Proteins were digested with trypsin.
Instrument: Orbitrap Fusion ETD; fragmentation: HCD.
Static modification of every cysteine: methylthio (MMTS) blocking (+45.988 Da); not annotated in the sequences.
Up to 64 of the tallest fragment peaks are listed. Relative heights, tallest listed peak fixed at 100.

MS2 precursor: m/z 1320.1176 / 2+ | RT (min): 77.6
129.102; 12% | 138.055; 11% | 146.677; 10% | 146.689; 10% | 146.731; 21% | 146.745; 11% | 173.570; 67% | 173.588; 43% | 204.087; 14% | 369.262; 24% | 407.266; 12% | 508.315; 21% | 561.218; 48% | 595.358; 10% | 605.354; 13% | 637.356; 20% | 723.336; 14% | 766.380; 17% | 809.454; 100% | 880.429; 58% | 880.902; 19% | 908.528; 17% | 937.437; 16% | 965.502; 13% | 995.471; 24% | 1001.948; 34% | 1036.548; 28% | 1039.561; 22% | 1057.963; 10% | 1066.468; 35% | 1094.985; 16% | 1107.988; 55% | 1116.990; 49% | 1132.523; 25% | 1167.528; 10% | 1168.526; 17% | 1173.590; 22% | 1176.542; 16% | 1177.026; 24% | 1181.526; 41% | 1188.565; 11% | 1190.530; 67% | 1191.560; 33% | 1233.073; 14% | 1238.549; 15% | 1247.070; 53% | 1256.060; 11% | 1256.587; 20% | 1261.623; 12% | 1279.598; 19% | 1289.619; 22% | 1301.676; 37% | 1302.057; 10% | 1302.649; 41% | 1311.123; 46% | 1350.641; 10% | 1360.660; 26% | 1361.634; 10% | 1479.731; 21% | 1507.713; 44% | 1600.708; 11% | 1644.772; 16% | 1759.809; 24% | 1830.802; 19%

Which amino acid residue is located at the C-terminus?
Lysine [K].

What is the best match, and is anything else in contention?
LVRPEVDVMCTAFHDNEETFLK (prob. 0.99)

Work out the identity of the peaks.
y3 +FLK at 407.266, y4 +T at 508.315, y5 +E at 637.356, y7 +NE at 880.429, y8 +D at 995.471, y9 +H at 1132.523, y10 +F at 1279.598, y11 +A at 1350.641, y13 +CT at 1600.708, y15 +VM at 1830.802, b3 +LVR at 369.262, b5 +PE at 595.358, b7 +VD at 809.454, b8 +V at 908.528, b9 +M at 1039.561, b10 +C at 1188.565, b11 +T at 1289.619, b12 +A at 1360.660, b13 +F at 1507.713, b14 +H at 1644.772, b15 +D at 1759.809, b16(2+) +N at 937.437, b17(2+) +E at 1001.948, b18(2+) +E at 1066.468, b19(2+) +T at 1116.990, b20(2+) +F at 1190.530, b21(2+) +L at 1247.070, y1-H2O at 129.102, b18-NH3(2+) at 1057.963, b19-H2O(2+) at 1107.988, b20-H2O(2+) at 1181.526, b21-NH3(2+) at 1238.549, a11 at 1261.623, precursor-H2O(2+) at 1311.123

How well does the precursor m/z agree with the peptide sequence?
Error -0.9 ppm vs. calculated m/z 1320.1188.